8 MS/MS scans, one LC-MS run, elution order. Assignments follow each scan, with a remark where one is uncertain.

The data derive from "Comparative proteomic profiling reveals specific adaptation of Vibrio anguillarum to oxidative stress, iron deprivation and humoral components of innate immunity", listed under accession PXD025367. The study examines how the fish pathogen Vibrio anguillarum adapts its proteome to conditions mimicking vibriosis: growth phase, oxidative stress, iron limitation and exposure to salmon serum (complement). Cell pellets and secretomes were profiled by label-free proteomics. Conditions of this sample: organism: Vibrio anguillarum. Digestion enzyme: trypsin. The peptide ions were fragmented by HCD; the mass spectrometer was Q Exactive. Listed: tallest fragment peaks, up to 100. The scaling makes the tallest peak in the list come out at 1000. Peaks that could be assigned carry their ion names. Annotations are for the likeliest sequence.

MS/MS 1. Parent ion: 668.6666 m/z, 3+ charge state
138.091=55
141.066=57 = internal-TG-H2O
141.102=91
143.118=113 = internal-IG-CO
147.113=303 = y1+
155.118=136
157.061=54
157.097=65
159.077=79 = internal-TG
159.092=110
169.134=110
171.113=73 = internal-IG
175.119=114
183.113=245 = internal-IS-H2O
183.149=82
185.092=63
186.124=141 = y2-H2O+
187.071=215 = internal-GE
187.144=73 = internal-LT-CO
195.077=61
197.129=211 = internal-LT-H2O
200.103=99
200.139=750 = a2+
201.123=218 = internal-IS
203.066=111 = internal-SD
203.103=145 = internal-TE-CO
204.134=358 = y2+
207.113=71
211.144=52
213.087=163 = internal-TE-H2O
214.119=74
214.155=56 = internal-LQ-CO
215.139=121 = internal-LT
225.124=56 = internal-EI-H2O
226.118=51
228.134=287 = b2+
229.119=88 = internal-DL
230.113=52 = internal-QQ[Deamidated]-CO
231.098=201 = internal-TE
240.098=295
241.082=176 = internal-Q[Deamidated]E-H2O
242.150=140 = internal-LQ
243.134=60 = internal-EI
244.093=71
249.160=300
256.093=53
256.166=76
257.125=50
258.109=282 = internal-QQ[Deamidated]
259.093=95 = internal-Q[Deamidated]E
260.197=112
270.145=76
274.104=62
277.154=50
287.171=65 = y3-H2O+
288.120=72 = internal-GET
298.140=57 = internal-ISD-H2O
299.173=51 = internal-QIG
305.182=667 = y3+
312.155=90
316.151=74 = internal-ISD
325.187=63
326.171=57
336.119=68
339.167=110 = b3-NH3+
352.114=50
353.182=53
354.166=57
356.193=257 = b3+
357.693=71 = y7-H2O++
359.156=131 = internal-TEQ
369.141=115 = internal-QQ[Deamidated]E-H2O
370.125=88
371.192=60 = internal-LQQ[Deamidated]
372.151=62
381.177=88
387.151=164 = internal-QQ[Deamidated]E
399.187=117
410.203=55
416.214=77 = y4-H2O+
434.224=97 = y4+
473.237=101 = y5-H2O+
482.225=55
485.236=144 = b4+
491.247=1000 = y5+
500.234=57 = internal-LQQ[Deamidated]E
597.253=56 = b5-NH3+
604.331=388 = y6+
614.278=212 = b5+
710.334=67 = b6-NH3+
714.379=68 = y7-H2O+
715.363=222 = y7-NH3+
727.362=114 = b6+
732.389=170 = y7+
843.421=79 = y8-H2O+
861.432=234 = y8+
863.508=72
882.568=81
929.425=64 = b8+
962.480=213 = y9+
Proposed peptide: NLQQ[Deamidated]EISDLTEQIGETGK (prob. 0.95)
Mass error: +4.2 ppm | Cleavages seen: 15 of 17 | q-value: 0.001

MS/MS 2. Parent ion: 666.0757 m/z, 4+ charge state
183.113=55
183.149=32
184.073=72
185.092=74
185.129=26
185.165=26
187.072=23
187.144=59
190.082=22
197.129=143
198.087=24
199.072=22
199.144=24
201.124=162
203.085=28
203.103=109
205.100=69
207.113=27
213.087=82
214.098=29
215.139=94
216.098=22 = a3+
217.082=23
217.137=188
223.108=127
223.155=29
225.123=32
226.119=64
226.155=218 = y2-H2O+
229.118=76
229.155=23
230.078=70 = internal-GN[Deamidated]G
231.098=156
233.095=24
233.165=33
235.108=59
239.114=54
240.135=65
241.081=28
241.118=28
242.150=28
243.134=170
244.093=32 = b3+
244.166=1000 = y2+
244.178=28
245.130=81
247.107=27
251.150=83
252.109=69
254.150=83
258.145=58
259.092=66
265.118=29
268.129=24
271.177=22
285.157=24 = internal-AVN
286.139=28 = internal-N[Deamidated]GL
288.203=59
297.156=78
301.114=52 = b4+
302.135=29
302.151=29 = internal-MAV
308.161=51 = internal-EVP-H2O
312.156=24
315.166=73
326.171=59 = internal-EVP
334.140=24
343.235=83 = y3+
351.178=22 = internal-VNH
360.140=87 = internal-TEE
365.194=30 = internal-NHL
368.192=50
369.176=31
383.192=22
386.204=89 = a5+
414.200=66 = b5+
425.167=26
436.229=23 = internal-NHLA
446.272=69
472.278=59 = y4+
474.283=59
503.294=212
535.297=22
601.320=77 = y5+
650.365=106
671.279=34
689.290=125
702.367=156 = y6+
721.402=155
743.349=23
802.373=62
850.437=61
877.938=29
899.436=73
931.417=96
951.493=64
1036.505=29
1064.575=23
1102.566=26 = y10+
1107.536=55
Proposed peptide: AGN[Deamidated]GLESYTMAVNHLADLTTEEVPK (prob. 0.85)
Mass error: +3.7 ppm | Cleavages seen: 9 of 24 | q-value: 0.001

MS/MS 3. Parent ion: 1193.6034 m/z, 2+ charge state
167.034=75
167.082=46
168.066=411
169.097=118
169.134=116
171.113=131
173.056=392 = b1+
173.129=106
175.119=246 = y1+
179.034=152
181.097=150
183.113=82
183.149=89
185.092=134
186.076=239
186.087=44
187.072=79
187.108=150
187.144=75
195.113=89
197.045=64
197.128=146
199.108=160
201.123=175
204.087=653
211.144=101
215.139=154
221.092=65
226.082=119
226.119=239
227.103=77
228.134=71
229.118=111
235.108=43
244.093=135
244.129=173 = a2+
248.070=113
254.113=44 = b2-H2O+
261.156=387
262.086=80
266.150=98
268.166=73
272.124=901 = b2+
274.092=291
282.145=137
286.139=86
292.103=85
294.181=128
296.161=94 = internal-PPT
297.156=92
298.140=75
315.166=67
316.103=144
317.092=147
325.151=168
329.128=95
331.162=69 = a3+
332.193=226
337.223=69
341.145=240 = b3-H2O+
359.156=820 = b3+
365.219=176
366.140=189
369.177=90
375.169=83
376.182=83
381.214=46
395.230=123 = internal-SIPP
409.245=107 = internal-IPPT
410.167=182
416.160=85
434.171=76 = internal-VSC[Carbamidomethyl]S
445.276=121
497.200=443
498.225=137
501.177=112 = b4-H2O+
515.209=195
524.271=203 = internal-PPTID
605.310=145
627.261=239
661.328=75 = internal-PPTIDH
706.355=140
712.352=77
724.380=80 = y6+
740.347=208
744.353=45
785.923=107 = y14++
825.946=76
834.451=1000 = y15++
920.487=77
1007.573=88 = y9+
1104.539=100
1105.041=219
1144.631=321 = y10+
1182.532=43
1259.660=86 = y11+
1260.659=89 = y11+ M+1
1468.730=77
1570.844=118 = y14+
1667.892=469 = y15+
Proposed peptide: [Carbamyl]-EVSC[Carbamidomethyl]SIPPTIDHGIITFAVMR (prob. 0.90)
Mass error: +4.3 ppm | Cleavages seen: 10 of 20 | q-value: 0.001

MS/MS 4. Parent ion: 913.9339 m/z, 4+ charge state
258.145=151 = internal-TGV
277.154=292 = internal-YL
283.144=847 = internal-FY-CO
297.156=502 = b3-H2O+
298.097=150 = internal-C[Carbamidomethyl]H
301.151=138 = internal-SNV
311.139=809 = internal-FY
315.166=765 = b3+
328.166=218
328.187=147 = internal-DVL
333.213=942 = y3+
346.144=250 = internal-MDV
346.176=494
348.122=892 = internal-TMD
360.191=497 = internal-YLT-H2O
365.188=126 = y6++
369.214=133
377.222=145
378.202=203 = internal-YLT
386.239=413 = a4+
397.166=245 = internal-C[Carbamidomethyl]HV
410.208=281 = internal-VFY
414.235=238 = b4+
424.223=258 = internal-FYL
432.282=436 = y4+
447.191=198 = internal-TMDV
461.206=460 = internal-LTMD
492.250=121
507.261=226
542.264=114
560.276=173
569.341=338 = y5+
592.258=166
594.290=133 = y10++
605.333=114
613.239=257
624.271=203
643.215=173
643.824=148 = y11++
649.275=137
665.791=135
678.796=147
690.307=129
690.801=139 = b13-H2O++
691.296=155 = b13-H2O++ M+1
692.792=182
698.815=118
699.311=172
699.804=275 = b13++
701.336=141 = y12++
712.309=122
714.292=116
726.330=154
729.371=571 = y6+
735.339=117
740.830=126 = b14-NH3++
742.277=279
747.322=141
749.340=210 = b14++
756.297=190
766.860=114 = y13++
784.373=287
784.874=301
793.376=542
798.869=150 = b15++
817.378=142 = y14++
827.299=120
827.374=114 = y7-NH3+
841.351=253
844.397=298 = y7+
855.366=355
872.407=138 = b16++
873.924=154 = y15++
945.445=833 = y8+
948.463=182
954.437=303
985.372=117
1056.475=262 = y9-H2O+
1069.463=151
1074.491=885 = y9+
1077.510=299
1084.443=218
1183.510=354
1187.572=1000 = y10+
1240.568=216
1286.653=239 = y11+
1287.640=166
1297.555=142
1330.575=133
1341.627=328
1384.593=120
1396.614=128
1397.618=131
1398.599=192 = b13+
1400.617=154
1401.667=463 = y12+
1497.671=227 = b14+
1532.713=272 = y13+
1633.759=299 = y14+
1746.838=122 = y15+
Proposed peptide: LSNVN[Deamidated]QMEHGETGVVFYLTMDVLETDC[Carbamidomethyl]HVVSK (prob. 0.55) or LSNVNQ[Deamidated]MEHGETGVVFYLTMDVLETDC[Carbamidomethyl]HVVSK (prob. 0.35)
The doubt is over which residue is modified.

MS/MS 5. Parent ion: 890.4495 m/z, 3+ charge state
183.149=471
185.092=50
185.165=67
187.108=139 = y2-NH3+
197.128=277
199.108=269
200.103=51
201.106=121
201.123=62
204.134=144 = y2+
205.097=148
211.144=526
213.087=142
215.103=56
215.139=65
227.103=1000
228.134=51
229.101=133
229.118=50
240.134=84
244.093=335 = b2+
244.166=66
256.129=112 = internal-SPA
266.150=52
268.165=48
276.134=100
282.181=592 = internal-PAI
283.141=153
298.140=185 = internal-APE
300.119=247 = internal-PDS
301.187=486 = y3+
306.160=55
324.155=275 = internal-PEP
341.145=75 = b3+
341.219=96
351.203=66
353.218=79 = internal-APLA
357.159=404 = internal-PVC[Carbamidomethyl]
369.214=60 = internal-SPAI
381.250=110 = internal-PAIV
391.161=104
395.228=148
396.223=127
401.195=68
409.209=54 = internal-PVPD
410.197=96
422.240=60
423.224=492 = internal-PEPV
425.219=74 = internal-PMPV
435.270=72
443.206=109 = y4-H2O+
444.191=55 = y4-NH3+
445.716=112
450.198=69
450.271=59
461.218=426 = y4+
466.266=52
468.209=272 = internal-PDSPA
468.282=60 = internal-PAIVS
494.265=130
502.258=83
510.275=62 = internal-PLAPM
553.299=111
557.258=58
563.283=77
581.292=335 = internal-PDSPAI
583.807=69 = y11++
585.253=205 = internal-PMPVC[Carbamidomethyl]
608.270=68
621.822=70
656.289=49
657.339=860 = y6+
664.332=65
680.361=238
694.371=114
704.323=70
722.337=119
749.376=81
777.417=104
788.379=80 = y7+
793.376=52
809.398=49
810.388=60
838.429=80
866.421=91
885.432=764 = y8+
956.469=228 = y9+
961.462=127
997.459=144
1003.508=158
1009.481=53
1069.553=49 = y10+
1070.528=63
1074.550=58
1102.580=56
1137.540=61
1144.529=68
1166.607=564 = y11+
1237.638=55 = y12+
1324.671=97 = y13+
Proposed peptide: [Carbamyl]-EAPEPVPDSPAIVSAPLAPMPVC[Carbamidomethyl]PGK (prob. 0.90)
Mass error: +1.0 ppm | Cleavages seen: 13 of 25 | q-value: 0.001

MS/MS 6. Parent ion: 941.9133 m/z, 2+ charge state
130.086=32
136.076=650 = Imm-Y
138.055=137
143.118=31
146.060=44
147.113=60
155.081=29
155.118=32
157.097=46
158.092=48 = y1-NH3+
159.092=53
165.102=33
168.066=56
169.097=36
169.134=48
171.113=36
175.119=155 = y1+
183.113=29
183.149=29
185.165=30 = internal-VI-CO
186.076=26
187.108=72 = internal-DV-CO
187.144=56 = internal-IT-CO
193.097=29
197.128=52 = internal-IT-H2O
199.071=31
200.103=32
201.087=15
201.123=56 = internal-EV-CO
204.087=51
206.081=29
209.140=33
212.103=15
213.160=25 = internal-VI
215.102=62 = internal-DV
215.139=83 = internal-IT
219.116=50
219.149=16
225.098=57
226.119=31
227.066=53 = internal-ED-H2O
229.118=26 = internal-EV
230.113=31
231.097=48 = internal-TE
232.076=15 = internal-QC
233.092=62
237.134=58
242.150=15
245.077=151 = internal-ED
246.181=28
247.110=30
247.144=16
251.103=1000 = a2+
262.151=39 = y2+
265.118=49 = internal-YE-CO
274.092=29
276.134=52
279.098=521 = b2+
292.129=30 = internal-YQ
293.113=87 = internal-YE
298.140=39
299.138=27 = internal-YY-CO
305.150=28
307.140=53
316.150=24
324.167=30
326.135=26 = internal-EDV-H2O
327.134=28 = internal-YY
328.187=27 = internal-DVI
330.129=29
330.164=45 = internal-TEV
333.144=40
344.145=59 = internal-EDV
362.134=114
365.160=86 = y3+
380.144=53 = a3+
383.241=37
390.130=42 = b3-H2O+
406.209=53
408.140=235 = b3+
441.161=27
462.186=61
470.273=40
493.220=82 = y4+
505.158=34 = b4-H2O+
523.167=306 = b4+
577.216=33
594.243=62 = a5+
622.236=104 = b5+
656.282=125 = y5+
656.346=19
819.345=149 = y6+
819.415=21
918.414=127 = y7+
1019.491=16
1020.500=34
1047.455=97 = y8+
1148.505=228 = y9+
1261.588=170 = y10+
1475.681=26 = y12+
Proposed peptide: DYEDVITEVYYQCSR (prob. 0.99)
Mass error: +1.6 ppm | Cleavages seen: 13 of 14 | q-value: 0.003

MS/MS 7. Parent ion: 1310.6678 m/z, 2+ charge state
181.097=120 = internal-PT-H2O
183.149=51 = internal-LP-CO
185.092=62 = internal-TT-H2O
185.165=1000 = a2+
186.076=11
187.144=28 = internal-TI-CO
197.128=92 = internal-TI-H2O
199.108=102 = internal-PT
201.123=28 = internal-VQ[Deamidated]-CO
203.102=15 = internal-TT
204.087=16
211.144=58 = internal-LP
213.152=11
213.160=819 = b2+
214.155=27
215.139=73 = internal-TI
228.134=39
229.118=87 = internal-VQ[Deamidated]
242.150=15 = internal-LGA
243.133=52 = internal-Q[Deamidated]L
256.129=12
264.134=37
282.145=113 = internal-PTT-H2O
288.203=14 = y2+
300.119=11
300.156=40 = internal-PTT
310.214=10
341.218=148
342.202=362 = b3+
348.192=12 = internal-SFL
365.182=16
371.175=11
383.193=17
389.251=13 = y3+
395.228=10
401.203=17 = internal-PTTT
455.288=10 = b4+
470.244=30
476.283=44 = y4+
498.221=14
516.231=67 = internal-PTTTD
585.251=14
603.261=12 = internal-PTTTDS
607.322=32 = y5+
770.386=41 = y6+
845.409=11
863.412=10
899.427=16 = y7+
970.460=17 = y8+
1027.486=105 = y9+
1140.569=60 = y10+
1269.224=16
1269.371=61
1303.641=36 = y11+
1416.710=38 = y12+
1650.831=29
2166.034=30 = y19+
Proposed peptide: LVQ[Deamidated]LPTTTDSFLYLGAEYMSTIR (prob. 0.98)
Mass error: +2.6 ppm | Cleavages seen: 14 of 22 | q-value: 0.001

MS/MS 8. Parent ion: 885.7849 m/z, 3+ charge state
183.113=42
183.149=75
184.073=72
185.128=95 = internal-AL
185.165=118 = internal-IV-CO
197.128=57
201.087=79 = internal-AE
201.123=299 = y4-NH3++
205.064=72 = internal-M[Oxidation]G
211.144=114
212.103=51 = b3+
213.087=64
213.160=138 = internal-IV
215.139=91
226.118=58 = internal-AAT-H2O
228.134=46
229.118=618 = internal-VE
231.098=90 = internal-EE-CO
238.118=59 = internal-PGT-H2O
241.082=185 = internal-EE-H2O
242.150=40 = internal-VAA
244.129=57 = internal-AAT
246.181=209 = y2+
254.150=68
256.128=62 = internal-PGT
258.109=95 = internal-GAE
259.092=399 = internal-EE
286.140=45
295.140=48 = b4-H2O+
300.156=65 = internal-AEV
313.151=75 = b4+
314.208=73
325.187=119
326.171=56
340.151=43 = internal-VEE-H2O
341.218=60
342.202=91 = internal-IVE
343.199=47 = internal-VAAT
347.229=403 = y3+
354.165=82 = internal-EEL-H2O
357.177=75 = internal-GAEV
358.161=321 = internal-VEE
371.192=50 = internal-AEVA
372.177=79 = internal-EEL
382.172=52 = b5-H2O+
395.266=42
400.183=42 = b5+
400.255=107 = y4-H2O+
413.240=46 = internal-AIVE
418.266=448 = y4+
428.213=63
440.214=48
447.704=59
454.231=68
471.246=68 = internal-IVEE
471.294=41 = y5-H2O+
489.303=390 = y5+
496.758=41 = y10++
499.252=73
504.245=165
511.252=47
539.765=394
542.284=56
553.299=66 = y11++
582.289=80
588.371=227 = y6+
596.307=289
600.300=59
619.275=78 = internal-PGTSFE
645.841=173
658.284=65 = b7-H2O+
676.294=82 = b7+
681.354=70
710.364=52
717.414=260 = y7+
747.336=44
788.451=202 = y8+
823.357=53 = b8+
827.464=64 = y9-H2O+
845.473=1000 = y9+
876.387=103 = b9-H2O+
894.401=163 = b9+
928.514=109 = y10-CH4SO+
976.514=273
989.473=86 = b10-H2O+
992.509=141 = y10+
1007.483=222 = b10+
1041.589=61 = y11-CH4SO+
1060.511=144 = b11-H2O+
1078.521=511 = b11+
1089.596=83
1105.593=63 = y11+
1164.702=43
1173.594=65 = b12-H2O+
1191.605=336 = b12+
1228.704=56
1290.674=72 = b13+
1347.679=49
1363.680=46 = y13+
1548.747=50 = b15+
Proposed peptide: GPGTSFEFALAIVEELM[Oxidation]GAEVAATVK selected as M+2 (prob. 0.90)
Cleavages seen: 20 of 25 | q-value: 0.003